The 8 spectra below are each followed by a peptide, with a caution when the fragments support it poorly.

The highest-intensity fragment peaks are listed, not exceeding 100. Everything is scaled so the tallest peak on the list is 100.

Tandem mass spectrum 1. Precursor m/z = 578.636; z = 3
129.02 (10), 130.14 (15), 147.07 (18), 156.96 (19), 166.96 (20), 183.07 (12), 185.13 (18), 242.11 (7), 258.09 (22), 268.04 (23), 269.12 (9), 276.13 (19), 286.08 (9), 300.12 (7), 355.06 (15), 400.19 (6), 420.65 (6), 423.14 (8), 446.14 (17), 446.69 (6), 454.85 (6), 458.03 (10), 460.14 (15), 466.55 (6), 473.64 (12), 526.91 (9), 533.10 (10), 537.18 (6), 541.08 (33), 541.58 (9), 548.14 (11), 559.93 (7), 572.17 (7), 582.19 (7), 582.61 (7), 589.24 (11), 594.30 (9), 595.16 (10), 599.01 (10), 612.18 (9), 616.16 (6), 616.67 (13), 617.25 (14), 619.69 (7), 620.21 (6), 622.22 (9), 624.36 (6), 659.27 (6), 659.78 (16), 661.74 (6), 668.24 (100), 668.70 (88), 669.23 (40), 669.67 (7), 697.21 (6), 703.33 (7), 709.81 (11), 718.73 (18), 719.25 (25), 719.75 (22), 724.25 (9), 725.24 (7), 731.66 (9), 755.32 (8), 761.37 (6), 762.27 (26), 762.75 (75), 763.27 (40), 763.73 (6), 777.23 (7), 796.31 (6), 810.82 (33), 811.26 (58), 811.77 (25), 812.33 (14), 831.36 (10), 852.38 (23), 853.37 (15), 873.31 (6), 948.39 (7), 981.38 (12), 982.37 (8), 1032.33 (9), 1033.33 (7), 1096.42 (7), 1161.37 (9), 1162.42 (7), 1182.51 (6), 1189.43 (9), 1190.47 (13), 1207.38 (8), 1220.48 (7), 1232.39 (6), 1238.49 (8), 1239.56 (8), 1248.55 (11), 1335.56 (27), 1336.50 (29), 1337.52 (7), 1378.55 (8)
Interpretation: IPSTPGSLEGALEALEK plus a sodium ion in place of a proton (+21.982 Da), site not determined (confidence 90%)
Protein match: Glutamine synthetase (Tery_3834, Q10XZ7) | Protein positions: 411-427 | Neutral mass: 1732.886 Da
Annotation:
129.02	y1-H2O+
147.07	y1+
183.07	a2+
258.09	y2-H2O+
276.13	y2+
460.14	y4+
548.14	y10++
594.30	y5-NH3+
619.69	y12++
622.22	b7-H2O+
659.27	y13-H2O++
668.24	y13++
719.25	y14++
724.25	y6+
762.75	y15++
811.26	y16++
852.38	y8+
853.37	y8+ isotope
981.38	y9+
982.37	y9+ isotope
1238.49	y12+
1335.56	y13+

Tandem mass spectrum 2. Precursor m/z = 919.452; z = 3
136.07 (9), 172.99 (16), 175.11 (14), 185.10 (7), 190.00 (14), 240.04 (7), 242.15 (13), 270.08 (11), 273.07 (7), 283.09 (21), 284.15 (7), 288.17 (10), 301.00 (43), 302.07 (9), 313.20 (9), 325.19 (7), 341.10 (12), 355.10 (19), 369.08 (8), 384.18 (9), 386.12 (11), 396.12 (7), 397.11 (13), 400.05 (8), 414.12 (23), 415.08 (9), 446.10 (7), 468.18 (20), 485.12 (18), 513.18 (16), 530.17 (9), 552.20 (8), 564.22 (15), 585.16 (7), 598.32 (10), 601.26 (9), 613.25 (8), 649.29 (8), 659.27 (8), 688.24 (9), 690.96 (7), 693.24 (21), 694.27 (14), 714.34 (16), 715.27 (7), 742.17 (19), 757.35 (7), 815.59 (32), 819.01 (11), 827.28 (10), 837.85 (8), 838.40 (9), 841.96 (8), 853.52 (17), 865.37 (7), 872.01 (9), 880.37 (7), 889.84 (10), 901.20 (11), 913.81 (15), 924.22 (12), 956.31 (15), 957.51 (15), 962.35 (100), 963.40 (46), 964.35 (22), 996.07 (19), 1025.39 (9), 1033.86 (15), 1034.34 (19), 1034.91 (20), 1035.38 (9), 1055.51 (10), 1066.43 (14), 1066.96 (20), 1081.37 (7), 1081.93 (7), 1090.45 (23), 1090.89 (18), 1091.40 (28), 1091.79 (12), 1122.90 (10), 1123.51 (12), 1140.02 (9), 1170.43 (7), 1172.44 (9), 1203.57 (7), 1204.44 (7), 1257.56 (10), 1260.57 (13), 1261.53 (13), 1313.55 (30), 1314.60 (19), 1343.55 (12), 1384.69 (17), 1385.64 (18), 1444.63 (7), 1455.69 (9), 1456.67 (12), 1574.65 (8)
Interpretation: N(deam)GQIVIGATYTETM(ox)GLKPGDEFEIR (confidence 95%)
Molecular formula: C120H190N30O42S | Protein match: Transcriptional regulator, AbrB family (Tery_0216, Q119W9) | Protein positions: 85-109 | Neutral mass: 2755.334 Da
Annotation:
136.07	imm(Y)
172.99	b2+
175.11	y1+
270.08	y2-H2O+
273.07	a3+
283.09	b3-H2O+ or y4++
288.17	y2+
301.00	b3+
386.12	a4+
396.12	b4-H2O+
397.11	b4-NH3+
400.05	y3-NH3+
414.12	b4+
415.08	b4+ isotope
513.18	b5+
564.22	y4+
693.24	y5+
865.37	y7+
962.35	y8+
963.40	y8+ isotope
1066.43	y19++
1090.45	y9+
1170.43	b22++
1203.57	y10+
1260.57	y11+
1261.53	y11+ isotope

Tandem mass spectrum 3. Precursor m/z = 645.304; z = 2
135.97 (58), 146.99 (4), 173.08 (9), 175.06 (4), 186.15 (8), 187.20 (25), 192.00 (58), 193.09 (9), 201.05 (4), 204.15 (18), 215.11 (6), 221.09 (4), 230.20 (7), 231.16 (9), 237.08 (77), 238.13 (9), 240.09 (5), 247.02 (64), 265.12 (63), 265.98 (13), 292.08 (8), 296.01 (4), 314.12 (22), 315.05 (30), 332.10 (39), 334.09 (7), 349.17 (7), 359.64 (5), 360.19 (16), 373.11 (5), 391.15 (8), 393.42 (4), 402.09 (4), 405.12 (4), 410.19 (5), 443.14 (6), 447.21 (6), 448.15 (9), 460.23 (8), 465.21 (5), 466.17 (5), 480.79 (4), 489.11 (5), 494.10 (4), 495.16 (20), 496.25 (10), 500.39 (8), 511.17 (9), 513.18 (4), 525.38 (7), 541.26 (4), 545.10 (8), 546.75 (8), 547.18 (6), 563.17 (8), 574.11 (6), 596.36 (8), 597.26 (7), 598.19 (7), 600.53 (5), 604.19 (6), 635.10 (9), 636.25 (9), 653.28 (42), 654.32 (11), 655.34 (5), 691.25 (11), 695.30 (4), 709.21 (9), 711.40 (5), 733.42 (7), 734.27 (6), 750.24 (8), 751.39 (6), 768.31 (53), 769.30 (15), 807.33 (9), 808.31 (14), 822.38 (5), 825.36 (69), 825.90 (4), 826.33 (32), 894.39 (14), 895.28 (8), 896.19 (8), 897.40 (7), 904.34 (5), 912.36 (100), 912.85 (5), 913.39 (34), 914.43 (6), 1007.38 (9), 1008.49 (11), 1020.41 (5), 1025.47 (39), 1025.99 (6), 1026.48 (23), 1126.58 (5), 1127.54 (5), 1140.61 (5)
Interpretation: YTLSGN(deam)GTYQGK (confidence 95%)
Molecular formula: C56H84N14O21 | Protein match: Stress protein (Tery_5053, Q10UW4) | Protein positions: 152-163 | Neutral mass: 1288.593 Da
Annotation:
146.99	y1+
186.15	y2-H2O+
204.15	y2+
237.08	a2+
247.02	b2-H2O+
265.12	b2+
314.12	y3-H2O+
332.10	y3+
360.19	b3-H2O+
447.21	b4-H2O+
465.21	b4+
495.16	y4+
513.18	y10++
596.36	y5+
653.28	y6+
654.32	y6+ isotope
750.24	y7-H2O+
768.31	y7+
769.30	y7+ isotope
807.33	y8-H2O+
808.31	y8-NH3+
825.36	y8+
894.39	y9-H2O+
895.28	y9-H2O+ isotope
912.36	y9+
1007.38	y10-H2O+
1008.49	y10-NH3+
1025.47	y10+

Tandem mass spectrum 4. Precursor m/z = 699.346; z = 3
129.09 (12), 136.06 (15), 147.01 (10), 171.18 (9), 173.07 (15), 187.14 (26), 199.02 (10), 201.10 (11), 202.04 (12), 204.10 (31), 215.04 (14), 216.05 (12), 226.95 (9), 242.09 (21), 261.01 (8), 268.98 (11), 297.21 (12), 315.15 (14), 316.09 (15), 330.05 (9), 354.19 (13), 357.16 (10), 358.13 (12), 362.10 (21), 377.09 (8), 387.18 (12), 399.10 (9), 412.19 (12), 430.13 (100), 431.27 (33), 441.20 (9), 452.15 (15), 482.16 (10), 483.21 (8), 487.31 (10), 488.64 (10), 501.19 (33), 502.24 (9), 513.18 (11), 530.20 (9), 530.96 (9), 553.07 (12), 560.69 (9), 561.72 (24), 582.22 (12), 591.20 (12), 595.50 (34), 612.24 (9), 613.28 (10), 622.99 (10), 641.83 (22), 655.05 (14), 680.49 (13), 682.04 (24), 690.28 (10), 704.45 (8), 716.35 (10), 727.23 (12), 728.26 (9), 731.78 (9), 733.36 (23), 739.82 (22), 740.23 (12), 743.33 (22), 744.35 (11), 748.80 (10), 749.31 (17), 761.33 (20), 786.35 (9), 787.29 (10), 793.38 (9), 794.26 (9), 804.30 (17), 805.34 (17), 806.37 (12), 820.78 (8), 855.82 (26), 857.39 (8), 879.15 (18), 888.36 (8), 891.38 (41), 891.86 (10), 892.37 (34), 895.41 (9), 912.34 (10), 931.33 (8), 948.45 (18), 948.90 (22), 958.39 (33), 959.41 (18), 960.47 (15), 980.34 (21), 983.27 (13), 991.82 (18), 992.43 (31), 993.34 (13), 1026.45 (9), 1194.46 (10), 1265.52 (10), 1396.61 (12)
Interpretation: unassigned
Neutral mass: 2095.016 Da

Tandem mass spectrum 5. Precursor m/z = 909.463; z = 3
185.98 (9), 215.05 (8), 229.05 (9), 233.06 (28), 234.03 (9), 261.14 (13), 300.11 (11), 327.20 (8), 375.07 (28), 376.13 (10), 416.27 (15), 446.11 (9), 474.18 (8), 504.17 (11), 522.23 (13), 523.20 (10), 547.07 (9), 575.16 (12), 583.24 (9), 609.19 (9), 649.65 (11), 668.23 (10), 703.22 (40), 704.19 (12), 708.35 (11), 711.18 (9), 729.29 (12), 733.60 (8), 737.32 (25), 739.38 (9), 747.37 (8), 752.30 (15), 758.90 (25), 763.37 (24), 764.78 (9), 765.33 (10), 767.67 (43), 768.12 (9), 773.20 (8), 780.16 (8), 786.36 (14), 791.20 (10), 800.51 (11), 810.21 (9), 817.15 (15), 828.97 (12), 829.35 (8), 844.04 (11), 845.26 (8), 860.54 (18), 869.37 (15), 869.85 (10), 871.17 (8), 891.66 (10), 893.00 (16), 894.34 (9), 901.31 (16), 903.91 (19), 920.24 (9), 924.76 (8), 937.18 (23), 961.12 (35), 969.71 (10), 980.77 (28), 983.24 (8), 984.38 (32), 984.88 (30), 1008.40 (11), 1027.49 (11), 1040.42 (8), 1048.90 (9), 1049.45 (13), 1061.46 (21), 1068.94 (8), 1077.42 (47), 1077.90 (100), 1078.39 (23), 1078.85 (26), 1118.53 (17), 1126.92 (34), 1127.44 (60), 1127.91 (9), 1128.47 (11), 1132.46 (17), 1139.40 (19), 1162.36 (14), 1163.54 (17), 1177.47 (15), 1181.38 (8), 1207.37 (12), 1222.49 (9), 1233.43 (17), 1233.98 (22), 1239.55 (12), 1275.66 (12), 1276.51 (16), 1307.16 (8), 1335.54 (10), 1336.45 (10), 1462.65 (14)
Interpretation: unidentified
Neutral mass: 2725.367 Da

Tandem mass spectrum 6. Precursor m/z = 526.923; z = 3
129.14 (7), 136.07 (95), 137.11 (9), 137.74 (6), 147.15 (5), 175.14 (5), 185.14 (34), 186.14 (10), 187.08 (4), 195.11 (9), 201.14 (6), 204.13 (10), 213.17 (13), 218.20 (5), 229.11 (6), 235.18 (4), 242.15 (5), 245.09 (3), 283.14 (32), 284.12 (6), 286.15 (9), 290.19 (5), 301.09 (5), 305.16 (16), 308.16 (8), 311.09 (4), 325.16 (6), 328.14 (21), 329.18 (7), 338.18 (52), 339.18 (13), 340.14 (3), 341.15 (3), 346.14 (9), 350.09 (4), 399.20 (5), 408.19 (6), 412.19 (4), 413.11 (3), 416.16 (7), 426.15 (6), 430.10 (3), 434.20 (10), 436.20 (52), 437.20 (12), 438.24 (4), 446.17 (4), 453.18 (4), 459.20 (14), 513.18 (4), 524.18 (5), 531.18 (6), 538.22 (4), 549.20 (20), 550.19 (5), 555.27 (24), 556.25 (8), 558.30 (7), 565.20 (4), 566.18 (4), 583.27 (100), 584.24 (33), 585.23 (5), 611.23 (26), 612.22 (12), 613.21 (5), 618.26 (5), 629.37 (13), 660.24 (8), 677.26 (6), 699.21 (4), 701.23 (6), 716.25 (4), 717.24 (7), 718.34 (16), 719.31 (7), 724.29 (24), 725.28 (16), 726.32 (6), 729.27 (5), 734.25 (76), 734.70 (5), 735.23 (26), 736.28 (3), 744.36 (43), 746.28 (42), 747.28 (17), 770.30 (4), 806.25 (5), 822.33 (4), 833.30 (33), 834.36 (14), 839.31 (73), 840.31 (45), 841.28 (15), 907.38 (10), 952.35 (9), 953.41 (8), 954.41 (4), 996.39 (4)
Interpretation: HGLQFYVGQDETGK (confidence 99%)
Molecular formula: C70H103N19O23 | Protein match: Hemolysin-type calcium-binding region (Tery_0424, Q119E0) | Protein positions: 183-196 | Neutral mass: 1577.747 Da
Annotation:
136.07	imm(Y)
147.15	y1+
195.11	b2+
204.13	y2+
305.16	y3+
308.16	b3+
416.16	y4-H2O+
434.20	y4+
436.20	b4+
437.20	b4+ isotope
531.18	y5-H2O+
549.20	y5+
550.19	y5+ isotope
555.27	a5+
565.20	b5-H2O+
566.18	b5-NH3+
583.27	b5+
584.24	b5+ isotope
660.24	y6-NH3+
677.26	y6+
718.34	a6+
729.27	b6-NH3+
734.25	y7+
746.28	b6+
747.28	b6+ isotope
833.30	y8+
834.36	y8+ isotope
996.39	y9+

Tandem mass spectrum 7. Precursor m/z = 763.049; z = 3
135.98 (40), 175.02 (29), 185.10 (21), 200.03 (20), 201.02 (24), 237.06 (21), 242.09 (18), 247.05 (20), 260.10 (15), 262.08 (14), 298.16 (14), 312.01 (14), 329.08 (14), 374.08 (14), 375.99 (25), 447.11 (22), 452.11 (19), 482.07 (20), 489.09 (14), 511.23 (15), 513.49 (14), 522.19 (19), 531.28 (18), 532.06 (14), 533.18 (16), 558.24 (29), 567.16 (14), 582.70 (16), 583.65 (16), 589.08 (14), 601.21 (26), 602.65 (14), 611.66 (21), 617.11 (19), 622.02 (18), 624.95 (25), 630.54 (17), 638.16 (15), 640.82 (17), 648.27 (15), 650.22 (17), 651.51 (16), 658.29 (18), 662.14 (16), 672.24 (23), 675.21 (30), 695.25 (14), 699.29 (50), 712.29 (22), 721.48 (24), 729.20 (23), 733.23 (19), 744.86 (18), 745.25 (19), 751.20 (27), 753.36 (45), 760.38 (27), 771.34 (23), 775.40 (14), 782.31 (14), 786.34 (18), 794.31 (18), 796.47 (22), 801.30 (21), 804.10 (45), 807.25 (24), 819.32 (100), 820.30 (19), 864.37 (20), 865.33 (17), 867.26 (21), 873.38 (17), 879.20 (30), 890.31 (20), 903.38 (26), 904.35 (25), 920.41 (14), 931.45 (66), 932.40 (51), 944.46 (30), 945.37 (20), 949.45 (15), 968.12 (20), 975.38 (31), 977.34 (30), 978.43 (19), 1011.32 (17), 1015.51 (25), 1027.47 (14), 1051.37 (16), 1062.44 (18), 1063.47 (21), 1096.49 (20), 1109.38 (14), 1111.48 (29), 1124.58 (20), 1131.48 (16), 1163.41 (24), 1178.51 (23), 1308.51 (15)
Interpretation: IAIVHN(deam)GSALFTGDAGSGESNIR (confidence 75%)
Neutral mass: 2286.125 Da
Annotation:
175.02	y1+
185.10	b2+
298.16	b3+
489.09	y4+
582.70	y12++
601.21	y5-NH3+
675.21	y6+
699.29	b14++
712.29	y14++
745.25	y7-NH3+
801.30	y8-H2O+
819.32	y8+
820.30	y8+ isotope
864.37	b9+
890.31	y9+
949.45	a10+
1062.44	y11+
1124.58	b11+
1163.41	y12+

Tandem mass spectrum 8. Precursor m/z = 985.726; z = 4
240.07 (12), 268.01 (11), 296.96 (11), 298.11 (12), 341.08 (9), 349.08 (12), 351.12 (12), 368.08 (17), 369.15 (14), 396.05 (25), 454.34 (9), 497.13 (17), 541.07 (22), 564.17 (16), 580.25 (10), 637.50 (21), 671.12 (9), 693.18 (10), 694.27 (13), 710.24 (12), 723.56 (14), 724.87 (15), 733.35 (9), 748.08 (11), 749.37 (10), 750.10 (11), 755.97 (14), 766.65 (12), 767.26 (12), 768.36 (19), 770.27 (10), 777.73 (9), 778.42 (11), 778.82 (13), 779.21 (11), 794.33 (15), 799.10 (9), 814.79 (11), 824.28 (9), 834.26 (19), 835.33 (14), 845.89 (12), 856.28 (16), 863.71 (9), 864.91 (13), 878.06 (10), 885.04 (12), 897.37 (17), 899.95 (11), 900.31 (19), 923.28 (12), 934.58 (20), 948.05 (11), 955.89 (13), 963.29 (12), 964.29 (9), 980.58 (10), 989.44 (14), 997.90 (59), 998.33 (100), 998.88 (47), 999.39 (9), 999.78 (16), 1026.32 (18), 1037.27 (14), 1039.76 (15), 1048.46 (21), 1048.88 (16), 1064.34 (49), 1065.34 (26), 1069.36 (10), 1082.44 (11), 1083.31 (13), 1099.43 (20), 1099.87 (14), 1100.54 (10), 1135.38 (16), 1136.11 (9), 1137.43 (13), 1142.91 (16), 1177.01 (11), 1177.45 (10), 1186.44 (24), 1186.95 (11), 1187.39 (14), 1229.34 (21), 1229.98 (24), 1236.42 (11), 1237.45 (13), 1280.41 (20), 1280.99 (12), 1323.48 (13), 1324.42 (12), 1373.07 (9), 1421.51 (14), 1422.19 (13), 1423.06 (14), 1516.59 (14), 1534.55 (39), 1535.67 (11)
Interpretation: not identified
Neutral mass: 3938.875 Da

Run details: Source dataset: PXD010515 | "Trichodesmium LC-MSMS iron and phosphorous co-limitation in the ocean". The sample derives from Trichodesmium erythraeum IMS101. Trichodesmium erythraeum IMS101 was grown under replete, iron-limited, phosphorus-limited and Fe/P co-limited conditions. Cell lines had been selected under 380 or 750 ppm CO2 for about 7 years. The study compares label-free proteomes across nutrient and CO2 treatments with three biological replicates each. Sample conditions: strain: IMS101. Enzymatic digestion was performed using trypsin. Instrument | Orbitrap Fusion. Fragment m/z values are accurate only to about 0.5.